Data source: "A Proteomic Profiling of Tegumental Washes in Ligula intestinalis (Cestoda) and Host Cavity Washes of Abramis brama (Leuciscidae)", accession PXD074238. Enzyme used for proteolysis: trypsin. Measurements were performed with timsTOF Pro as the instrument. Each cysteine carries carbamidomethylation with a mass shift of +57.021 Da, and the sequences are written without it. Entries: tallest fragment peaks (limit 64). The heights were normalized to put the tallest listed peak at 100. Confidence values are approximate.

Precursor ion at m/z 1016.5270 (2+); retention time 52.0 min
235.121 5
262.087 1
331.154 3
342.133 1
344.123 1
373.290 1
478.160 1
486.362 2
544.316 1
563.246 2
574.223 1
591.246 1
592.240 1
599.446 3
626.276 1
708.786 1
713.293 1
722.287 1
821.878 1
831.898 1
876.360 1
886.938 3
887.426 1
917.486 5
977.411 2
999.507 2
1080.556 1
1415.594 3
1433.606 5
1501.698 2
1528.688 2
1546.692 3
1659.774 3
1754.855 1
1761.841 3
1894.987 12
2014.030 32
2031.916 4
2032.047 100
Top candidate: unknown
Observed mass: 2031.039 Da